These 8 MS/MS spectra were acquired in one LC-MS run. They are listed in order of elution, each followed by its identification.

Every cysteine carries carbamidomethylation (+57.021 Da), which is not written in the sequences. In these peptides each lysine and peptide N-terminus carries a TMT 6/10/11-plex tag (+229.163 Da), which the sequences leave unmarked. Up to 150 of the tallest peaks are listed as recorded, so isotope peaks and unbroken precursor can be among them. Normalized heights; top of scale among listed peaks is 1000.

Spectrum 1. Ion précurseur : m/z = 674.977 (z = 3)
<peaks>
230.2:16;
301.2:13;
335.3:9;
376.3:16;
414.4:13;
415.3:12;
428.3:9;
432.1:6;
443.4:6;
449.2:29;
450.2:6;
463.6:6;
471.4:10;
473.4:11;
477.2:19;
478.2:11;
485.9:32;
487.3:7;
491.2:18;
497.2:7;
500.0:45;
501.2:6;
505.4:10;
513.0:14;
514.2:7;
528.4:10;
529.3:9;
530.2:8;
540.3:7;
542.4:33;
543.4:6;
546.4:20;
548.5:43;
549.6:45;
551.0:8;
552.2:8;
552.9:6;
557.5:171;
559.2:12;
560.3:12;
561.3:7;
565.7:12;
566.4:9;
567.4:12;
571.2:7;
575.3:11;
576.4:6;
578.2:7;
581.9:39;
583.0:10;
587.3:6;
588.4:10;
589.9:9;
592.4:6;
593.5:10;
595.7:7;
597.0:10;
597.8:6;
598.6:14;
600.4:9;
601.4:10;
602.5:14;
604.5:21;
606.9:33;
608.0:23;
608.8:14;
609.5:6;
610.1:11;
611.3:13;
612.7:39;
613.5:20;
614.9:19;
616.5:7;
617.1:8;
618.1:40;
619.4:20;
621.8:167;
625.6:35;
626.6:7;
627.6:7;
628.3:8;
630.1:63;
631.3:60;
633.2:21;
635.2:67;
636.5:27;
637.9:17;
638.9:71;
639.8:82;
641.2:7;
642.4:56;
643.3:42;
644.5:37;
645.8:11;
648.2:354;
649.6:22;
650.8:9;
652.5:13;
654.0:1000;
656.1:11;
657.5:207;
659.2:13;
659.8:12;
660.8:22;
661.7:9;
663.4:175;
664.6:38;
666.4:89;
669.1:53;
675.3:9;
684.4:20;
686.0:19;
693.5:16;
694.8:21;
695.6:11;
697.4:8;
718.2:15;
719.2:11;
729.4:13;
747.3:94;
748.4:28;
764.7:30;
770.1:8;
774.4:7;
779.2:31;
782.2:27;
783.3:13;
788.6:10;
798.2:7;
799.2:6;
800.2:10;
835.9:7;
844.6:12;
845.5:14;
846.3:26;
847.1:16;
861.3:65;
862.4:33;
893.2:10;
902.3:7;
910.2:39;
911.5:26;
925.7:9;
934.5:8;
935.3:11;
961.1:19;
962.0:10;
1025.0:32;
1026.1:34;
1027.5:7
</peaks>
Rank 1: TSSLENHDQM[Oxidation]SVNCR
Certainty: secure, 99%
Matched intensity: 15%
Bonds covered: 6 of 14
Interpreted peaks: 449.2 [y3 +NCR]; 635.2 [y5 +SV]; 782.2 [y6 +M[Oxidation]]; 910.2 [y7 +Q]; 747.3 [b5]; 861.3 [b6 +N]; 557.5 [b8++ +HD]; 621.8 [b9++ +Q]; 450.2 [y3 iso1]; 748.4 [b5 iso1]; 783.3 [y6 iso1]; 862.4 [b6 iso1]

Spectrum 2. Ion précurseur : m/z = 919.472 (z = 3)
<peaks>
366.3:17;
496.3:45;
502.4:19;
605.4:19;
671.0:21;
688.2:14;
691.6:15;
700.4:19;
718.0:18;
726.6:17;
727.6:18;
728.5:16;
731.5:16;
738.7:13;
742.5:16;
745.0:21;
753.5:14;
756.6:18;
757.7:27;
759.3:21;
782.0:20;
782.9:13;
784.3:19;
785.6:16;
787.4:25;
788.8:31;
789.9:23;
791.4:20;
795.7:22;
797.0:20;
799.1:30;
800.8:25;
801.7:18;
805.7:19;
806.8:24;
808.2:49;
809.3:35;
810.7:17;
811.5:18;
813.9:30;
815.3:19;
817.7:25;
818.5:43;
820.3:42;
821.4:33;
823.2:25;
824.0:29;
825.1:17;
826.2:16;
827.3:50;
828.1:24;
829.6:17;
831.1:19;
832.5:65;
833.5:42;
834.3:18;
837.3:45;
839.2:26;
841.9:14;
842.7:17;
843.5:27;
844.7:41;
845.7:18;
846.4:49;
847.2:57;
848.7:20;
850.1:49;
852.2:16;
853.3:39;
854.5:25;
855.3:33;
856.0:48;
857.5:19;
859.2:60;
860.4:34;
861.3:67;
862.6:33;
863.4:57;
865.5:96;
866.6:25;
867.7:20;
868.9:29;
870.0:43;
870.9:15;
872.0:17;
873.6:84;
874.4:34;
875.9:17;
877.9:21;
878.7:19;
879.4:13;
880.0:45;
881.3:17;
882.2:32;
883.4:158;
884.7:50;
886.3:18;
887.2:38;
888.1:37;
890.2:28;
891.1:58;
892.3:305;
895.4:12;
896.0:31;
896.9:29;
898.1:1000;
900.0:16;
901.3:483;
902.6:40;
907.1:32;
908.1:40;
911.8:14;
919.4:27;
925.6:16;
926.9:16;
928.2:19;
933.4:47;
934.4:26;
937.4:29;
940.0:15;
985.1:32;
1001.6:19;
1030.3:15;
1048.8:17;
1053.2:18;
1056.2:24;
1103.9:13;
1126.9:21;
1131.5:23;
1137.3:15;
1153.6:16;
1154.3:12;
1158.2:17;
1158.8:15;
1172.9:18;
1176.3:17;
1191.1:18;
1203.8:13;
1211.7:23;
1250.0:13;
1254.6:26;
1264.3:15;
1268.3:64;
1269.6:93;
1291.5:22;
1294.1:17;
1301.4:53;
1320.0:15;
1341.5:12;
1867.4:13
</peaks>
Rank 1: RM[Oxidation]QNDTAENETTEKEEK
Certainty: probable, 90%
Matched intensity: 5%
Bonds covered: 0 of 16
Interpreted peaks: 873.6 [b5-NH3]; 883.4 [b13++ or y11++]; 874.4 [b5-NH3 iso1]

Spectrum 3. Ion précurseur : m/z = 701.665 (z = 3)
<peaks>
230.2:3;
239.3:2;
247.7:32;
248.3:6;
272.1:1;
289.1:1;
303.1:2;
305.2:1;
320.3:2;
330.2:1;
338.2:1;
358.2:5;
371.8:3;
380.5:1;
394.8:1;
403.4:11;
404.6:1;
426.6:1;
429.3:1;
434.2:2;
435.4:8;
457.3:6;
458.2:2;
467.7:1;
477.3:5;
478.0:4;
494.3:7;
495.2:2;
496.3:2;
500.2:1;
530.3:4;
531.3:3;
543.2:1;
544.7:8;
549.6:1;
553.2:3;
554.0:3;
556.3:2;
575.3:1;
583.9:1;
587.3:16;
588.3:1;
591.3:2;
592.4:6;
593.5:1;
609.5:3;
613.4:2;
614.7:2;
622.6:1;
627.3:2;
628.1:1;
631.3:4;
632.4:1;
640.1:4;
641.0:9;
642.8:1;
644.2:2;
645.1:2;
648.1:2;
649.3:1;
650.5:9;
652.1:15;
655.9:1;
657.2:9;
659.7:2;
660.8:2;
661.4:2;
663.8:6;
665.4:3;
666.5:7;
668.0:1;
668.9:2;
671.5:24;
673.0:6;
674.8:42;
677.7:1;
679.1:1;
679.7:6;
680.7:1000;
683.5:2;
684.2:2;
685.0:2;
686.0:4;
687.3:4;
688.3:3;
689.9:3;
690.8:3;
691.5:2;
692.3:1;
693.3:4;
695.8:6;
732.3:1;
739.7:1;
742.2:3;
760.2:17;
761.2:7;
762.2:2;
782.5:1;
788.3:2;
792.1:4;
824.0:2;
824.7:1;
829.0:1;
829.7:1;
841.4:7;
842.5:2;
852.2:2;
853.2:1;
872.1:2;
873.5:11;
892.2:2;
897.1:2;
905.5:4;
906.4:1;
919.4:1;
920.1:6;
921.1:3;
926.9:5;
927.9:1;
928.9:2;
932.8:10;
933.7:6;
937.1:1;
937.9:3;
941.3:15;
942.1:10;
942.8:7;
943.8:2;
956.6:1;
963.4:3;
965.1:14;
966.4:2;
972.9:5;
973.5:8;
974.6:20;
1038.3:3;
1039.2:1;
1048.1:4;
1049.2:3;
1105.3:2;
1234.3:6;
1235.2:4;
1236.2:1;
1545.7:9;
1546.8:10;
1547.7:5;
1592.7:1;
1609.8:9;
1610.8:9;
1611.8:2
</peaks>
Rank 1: QVSSECQGEM[Oxidation]LDYRR
Certainty: probable, 90%
Matched intensity: 2%
Bonds covered: 1 of 14
Interpreted peaks: 247.7 [y3++ +YRR]

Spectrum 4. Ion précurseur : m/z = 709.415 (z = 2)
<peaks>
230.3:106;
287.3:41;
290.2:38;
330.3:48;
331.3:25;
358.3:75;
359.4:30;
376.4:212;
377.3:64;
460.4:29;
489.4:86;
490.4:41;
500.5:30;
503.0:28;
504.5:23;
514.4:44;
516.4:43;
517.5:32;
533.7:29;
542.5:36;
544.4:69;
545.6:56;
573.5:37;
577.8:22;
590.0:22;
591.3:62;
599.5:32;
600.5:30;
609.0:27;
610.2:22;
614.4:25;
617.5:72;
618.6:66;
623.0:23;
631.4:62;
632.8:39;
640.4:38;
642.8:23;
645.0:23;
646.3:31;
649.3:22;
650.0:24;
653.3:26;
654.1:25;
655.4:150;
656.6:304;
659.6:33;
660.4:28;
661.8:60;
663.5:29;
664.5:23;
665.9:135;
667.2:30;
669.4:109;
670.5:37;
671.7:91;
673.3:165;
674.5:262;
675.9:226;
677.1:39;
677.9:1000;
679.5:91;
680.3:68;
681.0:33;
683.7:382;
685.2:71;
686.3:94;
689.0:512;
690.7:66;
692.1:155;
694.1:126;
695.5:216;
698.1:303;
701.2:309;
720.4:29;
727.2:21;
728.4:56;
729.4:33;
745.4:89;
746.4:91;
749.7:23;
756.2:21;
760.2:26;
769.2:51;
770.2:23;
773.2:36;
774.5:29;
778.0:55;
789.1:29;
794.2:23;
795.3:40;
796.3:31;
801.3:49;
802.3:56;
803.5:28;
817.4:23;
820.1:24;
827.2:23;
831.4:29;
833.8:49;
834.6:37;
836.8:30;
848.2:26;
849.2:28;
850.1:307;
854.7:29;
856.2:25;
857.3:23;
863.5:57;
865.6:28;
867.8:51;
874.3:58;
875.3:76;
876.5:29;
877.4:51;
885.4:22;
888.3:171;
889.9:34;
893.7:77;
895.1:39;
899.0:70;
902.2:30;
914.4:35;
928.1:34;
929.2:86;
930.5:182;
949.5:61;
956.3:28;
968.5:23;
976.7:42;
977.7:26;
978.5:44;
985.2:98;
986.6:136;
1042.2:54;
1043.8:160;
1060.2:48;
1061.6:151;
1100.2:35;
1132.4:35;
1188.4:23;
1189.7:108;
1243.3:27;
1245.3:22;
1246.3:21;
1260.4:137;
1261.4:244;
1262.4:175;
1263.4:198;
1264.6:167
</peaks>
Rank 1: GAWEQQIK
Certainty: probable, 90%
Matched intensity: 12%
Bonds covered: 6 of 7
Interpreted peaks: 376.4 [y1 +K]; 489.4 [y2 +I]; 617.5 [y3 +Q]; 745.4 [y4 +Q]; 287.3 [b1 +G]; 544.4 [b3 +AW]; 673.3 [b4 +E]; 801.3 [b5 +Q]; 655.4 [b4-H2O]; 330.3 [a2]; 516.4 [a3]; 701.2 [prec-NH3++]; 377.3 [y1 iso1]

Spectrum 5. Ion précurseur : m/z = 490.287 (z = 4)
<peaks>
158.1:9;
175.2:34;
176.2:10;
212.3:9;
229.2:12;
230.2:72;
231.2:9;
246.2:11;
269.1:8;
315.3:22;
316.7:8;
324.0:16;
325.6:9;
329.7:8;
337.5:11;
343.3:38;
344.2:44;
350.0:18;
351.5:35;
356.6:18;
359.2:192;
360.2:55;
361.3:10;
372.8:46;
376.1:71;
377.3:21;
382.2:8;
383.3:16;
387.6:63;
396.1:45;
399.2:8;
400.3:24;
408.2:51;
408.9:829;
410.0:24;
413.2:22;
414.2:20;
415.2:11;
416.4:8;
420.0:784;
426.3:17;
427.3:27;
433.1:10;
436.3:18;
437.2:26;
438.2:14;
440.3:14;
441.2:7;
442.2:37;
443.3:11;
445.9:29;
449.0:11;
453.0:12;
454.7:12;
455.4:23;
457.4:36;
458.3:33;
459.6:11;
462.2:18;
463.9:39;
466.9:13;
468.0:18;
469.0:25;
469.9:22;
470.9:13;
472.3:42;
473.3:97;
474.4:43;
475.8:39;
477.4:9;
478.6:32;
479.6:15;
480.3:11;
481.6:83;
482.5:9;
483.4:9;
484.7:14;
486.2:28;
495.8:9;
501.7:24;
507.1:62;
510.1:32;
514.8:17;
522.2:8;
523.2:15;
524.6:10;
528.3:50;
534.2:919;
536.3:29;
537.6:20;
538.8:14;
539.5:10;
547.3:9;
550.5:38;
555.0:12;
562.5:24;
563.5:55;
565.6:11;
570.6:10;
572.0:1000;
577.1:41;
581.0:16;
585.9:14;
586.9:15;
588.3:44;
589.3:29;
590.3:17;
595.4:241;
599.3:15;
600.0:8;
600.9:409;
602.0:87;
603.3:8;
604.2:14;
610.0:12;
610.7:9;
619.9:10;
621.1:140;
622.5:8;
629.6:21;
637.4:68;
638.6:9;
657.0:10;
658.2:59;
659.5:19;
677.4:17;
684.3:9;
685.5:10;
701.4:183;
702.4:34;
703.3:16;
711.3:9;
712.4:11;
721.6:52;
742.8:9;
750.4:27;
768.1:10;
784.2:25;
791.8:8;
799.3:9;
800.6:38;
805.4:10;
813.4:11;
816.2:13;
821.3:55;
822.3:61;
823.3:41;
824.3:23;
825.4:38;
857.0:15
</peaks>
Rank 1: NKDGRLDLNDLAR
Certainty: secure, 98%
Matched intensity: 53%
Bonds covered: 4 of 12
Interpreted peaks: 359.2 [y3 +LAR]; 588.3 [y5 +ND]; 344.2 [b1 +N]; 534.2 [b10+++]; 595.4 [b12+++ +LA]; 408.9 [y7++ or b3++]; 420.0 [y11+++ or b7+++]; 572.0 [y10++ or b6++]; 701.4 [y6 or b2]; 360.2 [y3 iso1]

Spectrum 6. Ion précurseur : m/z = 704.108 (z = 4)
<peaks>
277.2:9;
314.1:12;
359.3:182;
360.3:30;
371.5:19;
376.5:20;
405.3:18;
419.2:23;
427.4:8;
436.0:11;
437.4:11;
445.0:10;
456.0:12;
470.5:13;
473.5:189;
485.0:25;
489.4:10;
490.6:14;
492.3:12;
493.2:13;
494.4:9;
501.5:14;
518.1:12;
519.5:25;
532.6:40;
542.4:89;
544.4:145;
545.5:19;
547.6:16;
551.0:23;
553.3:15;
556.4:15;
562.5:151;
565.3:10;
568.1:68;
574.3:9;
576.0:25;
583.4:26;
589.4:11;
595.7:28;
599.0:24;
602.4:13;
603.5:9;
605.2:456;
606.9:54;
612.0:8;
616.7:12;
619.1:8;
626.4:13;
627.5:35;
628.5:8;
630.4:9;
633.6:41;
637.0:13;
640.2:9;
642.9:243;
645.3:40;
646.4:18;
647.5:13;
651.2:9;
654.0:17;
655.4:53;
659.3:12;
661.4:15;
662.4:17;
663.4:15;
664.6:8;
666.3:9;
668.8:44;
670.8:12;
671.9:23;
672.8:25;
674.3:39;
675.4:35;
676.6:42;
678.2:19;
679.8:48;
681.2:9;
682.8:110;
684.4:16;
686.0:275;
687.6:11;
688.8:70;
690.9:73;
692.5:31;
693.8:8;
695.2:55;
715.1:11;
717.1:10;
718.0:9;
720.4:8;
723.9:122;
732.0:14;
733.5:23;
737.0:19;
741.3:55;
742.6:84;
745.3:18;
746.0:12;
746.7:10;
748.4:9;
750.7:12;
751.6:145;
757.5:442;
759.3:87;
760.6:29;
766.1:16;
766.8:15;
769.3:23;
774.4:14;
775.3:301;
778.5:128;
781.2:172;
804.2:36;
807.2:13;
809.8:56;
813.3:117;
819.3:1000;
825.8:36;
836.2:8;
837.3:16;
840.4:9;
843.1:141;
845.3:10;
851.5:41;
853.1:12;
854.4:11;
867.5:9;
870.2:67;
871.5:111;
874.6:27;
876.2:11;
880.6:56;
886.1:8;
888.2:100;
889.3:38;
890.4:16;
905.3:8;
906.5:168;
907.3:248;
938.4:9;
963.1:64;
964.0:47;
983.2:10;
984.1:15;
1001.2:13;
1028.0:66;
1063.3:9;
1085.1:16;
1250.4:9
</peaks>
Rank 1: KHEDDEPVFEQIENTANPSR
Certainty: secure, 99%
Matched intensity: 60%
Bonds covered: 11 of 19
Interpreted peaks: 359.3 [y3 +PSR]; 473.5 [y4 +N]; 544.4 [y5 +A]; 645.3 [y6 +T]; 759.3 [y7 +N]; 485.0 [b4++]; 542.4 [b5++ +D]; 778.5 [b9++]; 843.1 [b10++ +E]; 562.5 [b10+++]; 907.3 [b11++ +Q]; 605.2 [b11+++]; 642.9 [b12+++ +I]; 686.0 [b13+++ +E]; 723.9 [b14+++ +N]; 757.5 [b15+++ +T]; 781.2 [b16+++ +A]; 819.3 [b17+++ +N]; 627.5 [y6-H2O]; 742.6 [y7-NH3]; 871.5 [y8-NH3]; 775.3 [b16-H2O+++]; 825.8 [a3]; 360.3 [y3 iso1]; 545.5 [y5 iso1]; 628.5 [y6-H2O iso1]; 646.4 [y6 iso1]

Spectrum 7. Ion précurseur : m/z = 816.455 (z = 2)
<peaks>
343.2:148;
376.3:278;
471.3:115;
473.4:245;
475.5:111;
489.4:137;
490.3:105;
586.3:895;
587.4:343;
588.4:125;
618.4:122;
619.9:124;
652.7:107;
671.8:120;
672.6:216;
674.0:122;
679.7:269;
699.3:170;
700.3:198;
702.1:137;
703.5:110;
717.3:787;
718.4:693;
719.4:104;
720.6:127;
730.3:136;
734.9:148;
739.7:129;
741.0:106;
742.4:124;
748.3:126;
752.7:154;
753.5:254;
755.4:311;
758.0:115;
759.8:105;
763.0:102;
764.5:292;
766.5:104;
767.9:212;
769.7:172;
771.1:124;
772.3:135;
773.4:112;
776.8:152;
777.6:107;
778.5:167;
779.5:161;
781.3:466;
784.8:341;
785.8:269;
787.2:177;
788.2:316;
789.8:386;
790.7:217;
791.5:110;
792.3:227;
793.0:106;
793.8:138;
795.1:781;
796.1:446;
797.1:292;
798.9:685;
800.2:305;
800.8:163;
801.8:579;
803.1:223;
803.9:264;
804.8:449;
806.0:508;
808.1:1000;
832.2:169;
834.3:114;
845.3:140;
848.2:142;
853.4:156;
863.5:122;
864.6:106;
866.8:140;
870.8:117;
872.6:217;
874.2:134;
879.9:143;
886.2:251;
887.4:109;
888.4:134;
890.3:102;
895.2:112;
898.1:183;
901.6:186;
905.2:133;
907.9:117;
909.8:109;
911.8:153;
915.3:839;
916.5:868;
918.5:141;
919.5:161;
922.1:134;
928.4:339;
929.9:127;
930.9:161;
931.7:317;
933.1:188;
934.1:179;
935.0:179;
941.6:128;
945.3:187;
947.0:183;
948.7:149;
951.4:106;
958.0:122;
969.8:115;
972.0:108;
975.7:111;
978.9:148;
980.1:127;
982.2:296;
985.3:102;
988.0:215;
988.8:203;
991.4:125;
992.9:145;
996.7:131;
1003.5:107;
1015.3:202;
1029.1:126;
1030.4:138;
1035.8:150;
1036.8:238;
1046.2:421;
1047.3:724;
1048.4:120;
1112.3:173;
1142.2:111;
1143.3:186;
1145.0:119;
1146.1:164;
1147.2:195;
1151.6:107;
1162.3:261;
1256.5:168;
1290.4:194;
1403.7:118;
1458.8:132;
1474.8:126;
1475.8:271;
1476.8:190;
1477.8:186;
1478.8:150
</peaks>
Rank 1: LQDLTDVQIMAR
Certainty: probable, 90%
Matched intensity: 16%
Bonds covered: 5 of 11
Interpreted peaks: 717.3 [y6]; 832.2 [y7 +D]; 1046.2 [y9 +LT]; 343.2 [b1 +L]; 586.3 [b3 +QD]; 699.3 [b4 +L]; 800.2 [b5 +T]; 915.3 [b6 +D]; 772.3 [a5]; 808.1 [prec-NH3++]; 587.4 [b3 iso1]

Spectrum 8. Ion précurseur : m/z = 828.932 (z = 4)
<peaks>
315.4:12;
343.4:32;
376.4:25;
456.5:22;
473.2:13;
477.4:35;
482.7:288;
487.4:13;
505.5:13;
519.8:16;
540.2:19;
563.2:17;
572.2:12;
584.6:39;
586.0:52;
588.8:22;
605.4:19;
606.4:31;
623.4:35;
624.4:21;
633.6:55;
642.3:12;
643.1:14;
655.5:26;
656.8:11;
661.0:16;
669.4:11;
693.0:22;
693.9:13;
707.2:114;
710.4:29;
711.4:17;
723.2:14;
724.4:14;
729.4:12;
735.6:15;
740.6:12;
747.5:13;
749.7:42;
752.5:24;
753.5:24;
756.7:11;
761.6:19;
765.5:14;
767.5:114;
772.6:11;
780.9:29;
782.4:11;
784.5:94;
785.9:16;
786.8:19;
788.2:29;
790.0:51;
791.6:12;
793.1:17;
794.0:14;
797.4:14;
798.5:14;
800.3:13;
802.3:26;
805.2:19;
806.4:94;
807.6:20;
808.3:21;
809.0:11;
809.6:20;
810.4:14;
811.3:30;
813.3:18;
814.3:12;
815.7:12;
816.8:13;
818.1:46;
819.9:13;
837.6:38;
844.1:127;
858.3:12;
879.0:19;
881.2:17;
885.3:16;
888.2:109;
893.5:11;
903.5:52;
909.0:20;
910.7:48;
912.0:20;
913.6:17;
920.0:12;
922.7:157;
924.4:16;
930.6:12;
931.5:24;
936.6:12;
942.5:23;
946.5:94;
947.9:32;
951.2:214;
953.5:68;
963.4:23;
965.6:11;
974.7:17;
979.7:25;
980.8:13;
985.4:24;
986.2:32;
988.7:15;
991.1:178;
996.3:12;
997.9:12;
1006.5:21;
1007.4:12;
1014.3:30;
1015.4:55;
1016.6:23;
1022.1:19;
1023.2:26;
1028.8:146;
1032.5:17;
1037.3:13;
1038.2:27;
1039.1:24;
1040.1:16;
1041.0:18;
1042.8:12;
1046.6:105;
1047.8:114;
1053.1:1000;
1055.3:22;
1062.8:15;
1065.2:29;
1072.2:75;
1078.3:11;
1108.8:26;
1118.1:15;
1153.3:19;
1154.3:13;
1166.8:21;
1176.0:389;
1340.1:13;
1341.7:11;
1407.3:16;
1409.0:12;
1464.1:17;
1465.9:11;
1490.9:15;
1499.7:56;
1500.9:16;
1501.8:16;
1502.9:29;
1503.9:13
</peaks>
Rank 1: LLQAETERLEGWCCQMDKETK
Certainty: secure, 99%
Matched intensity: 35%
Bonds covered: 13 of 20
Interpreted peaks: 376.4 [y1 +K]; 477.4 [y2 +T]; 606.4 [y3 +E]; 482.7 [y4++ +K]; 922.7 [y10++]; 951.2 [y11++ +G]; 1015.4 [y12++ +E]; 1072.2 [y13++ +L]; 844.1 [y16+++ +TER]; 991.1 [y20+++]; 343.4 [b1 +L]; 456.5 [b2 +L]; 584.6 [b3 +Q]; 655.5 [b4 +A]; 784.5 [b5 +E]; 586.0 [b8++ +TER]; 707.2 [b10++ +LE]; 1176.0 [b17++]; 767.5 [b5-NH3 or y14+++]; 946.5 [y4-NH3 or b19+++]

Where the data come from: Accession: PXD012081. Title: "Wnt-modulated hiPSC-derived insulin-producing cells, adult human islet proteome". Derived from Homo sapiens. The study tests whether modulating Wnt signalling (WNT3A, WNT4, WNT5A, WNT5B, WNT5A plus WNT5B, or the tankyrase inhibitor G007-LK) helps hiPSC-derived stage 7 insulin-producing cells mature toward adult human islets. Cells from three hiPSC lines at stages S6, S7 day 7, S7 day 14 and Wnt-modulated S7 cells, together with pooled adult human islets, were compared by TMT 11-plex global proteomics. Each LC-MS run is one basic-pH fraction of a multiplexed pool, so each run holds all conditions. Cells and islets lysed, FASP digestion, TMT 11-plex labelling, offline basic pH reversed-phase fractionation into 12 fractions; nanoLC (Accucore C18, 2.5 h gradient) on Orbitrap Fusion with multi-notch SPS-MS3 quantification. Sample details: run type: fraction series; material: hiPSC-derived pancreatic endocrine cells and adult pancreatic islets (mixed in TMT pool); extract: basic pH reversed-phase peptide fraction. The protease used was trypsin. Mass spectrometer: Orbitrap Fusion. Fragmentation method: CID. Expect fragment mass errors of up to 0.5 m/z.